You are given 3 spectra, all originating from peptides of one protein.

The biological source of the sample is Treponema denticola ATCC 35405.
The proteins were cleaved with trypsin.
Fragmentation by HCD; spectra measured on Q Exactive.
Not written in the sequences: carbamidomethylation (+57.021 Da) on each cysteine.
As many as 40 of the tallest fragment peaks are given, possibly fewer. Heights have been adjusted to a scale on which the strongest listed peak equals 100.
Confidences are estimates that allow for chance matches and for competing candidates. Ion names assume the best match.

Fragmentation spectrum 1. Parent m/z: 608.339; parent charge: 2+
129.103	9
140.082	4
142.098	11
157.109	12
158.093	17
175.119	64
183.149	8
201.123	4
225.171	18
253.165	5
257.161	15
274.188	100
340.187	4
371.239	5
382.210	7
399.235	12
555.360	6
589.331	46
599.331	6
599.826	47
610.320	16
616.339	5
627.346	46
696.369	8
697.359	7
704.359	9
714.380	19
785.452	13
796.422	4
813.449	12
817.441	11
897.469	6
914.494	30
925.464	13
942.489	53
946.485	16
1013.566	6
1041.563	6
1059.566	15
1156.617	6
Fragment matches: [(157.109, "y1-H2O"), (158.093, "y1-NH3"), (175.119, "y1"), (253.165, "b2-NH3"), (257.161, "y2-NH3"), (274.188, "y2"), (371.239, "a3"), (382.210, "b3-NH3"), (399.235, "b3"), (589.331, "y5"), (599.331, "p-H2O(2+)"), (599.826, "p-NH3(2+)"), (610.320, "b5-NH3"), (627.346, "b5"), (696.369, "b6-H2O"), (697.359, "b6-NH3"), (704.359, "y6"), (714.380, "b6"), (785.452, "a7"), (796.422, "b7-NH3"), (813.449, "b7"), (817.441, "y7"), (914.494, "a8"), (925.464, "b8-NH3"), (942.489, "b8"), (946.485, "y8"), (1013.566, "a9"), (1041.563, "b9"), (1059.566, "y9")]
Candidate: RLEIDSVEVR
Match confidence: very high

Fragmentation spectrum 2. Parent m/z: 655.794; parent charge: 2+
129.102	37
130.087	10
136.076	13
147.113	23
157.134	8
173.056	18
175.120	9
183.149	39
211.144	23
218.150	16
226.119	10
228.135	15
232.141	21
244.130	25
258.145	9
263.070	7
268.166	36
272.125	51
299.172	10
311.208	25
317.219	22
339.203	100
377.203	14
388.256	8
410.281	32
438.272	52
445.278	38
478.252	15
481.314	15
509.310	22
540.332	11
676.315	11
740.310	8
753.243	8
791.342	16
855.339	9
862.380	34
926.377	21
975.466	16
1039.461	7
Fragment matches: [(129.102, "y1-H2O"), (130.087, "y1-NH3"), (147.113, "y1"), (173.056, "b2"), (244.130, "a3"), (258.145, "y2-H2O"), (272.125, "b3"), (377.203, "y3"), (478.252, "y4"), (676.315, "y6-CH4SO"), (740.310, "y6"), (791.342, "y7-CH4SO"), (855.339, "y7"), (862.380, "y8-CH4SO"), (926.377, "y8"), (975.466, "y9-CH4SO"), (1039.461, "y9")]
Candidate: DGVIADM[Oxidation]DTTEK
Match confidence: very high

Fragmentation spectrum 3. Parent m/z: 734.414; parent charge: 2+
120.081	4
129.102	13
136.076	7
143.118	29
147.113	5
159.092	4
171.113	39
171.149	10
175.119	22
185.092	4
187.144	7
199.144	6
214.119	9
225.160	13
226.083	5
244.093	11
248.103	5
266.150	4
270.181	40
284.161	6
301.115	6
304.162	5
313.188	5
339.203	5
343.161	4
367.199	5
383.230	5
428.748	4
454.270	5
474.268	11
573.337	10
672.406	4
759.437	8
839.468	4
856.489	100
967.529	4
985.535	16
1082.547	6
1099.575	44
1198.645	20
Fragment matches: [(143.118, "a2"), (171.113, "b2"), (171.149, "int VV-CO"), (175.119, "y1"), (185.092, "int PS"), (199.144, "int VV"), (214.119, "int VN"), (226.083, "int NE-H2O"), (244.093, "int NE"), (266.150, "int PSV-H2O"), (270.181, "b3"), (284.161, "int PSV"), (304.162, "y2"), (313.188, "int VVN"), (343.161, "int VNE"), (383.230, "int PSVV"), (428.748, "y8(2+)"), (454.270, "int PSVVA"), (474.268, "y4"), (573.337, "y5"), (672.406, "y6"), (759.437, "y7"), (839.468, "y8-NH3"), (856.489, "y8"), (967.529, "y9-H2O"), (985.535, "y9"), (1082.547, "y10-NH3"), (1099.575, "y10"), (1198.645, "y11")]
Candidate: GIVVNEPSVVAVER
Match confidence: very high

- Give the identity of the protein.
  Cell shape-determining protein MreB (mreB, Q73N07).

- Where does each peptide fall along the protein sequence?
  GIVVNEPSVVAVER (28-41), DGVIADMDTTEK (72-83), RLEIDSVEVR (241-250).

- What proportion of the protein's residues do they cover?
  Out of 344 residues, 36; that is 10%.